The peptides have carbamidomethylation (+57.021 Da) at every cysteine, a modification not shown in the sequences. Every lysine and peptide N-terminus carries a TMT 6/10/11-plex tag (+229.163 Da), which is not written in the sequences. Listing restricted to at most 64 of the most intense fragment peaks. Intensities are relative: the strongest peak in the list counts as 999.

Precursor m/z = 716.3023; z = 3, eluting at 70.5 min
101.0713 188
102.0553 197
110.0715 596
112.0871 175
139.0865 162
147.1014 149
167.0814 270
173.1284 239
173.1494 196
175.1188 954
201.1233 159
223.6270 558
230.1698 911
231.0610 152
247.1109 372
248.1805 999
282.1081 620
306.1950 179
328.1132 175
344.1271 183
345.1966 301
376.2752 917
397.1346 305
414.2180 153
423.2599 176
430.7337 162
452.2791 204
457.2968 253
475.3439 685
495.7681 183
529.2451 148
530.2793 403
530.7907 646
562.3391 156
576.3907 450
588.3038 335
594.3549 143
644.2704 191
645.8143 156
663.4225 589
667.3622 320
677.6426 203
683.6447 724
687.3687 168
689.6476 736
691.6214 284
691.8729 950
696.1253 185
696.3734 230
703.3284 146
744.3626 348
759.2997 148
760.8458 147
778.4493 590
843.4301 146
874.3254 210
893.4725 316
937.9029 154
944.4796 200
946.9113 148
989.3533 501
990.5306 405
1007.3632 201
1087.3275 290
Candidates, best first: {"DS(+79.97)DDDDDVTVTVDRDR": "very high"}
Molecular formula: C78[13C]4H133N23[15N]O41P; Error: -2.4 ppm; Matched intensity: 35%; Backbone bonds with an ion: 9 of 15; Protein match: Syntaxin-1A (Stx1a, O35526); Observed mass: 2145.885 Da
Peak identities:
  175.1188 y1+
  223.6270 y3++
  430.7337 y7++
  530.7907 y9++
  588.3038 y10++
  645.8143 y11++
  703.3284 y12++
  760.8458 y13++
  345.1966 b1+
  1087.3275 b7+
  744.3626 y6-NH3+
  843.4301 y7-NH3+
  944.4796 y8-NH3+
  414.2180 b2-H3PO4+
  529.2451 b3-H3PO4+
  644.2704 b4-H3PO4+
  759.2997 b5-H3PO4+
  874.3254 b6-H3PO4+
  989.3533 b7-H3PO4+
  937.9029 b15-H3PO4++
  683.6447 prec-H3PO4+++
  112.0871 imm(R-NH3)
  230.1698 intact tag

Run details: The sample analysed here came from Mus musculus. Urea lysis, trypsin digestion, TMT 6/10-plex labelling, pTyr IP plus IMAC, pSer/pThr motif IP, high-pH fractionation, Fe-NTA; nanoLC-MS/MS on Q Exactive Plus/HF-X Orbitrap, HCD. Experimental condition: method: TMT labelled, phosphopeptide enrichment, LC-MS/MS. Digestion enzyme: trypsin. Fragmentation used: HCD.